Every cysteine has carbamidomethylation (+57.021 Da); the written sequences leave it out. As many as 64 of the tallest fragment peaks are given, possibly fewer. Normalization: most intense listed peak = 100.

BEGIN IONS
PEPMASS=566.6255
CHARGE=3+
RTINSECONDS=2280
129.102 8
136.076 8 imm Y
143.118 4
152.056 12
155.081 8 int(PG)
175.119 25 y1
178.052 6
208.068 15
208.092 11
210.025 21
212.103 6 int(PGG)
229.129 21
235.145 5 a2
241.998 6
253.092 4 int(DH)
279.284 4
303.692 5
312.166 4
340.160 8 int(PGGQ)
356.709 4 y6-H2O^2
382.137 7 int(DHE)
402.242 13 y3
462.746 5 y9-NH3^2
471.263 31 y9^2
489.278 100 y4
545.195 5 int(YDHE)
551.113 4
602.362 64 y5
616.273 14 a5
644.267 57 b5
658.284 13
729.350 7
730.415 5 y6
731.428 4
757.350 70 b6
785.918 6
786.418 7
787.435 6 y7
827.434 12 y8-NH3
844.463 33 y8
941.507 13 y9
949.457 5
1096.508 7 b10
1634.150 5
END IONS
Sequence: VYDHEIPGGQLSNLR
Assignment confidence: 0.99
Share of listed intensity explained: 75%
Cleavages seen: 9 of 14
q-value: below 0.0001
Source protein: Pyruvate carboxylase (RAM_08940, A0A9R0NT92)
Residues the ladder does not order: V1-E5, N13-L14

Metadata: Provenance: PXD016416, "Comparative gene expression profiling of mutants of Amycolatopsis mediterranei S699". Origin (species): Amycolatopsis mediterranei S699. Recorded for this sample: material: cells. Digestion protease: trypsin. Instrument for these spectra: Q Exactive.